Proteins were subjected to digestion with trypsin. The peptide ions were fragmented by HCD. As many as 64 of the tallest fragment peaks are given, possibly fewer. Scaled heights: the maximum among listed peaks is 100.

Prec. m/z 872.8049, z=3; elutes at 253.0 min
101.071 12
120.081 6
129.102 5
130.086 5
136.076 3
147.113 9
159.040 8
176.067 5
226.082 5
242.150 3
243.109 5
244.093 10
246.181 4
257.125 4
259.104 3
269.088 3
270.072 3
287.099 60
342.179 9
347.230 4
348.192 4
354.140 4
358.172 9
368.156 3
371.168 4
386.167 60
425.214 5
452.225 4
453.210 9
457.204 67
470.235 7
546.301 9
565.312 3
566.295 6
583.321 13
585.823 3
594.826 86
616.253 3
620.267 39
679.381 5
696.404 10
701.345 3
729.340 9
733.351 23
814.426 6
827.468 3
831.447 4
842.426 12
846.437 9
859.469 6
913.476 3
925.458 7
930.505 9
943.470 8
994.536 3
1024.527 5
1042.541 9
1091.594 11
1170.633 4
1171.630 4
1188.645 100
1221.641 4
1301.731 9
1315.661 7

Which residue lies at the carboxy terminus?
Lysine (K)

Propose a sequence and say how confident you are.
[+43.0058]-DQVAYLIQQNVIPPFC[+57.0215]NLLTVK (confidence 0.99)

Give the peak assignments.
101.071 imm. Q, 120.081 imm. F, 129.102 y1-H2O, 130.086 y1-NH3, 136.076 imm. Y, 147.113 y1, 159.040 b1, 242.150 IQ internal, 243.109 QN internal, 246.181 y2, 257.125 QQ internal, 259.104 a2, 269.088 b2-H2O, 270.072 b2-NH3, 287.099 b2, 342.179 QNV internal, 347.230 y3, 348.192 AYL internal, 358.172 a3, 368.156 b3-H2O, 371.168 QQN internal, 386.167 b3, 457.204 b4, 470.235 QQNV internal, 546.301 y9++, 585.823 y10-H2O++, 594.826 y10++, 616.253 PPFC[+57.0215]N internal, 620.267 b5, 729.340 PPFC[+57.0215]NL internal, 733.351 b6, 846.437 b7, 994.536 y8, 1091.594 y9, 1170.633 y10-H2O, 1171.630 y10-H2O isotope, 1188.645 y10, 1301.731 y11, 1315.661 b11

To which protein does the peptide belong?
Importin subunit alpha-3 (KPNA4, O00629), residues 402 to 423.

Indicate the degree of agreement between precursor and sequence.
Error +5.6 ppm vs. calculated m/z 872.8000.

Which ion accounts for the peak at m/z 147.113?
It is y1 at m/z 147.113: the last residue (K), charge 1+.

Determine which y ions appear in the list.
y1, y2, y3, y8, y9, y10 and y11.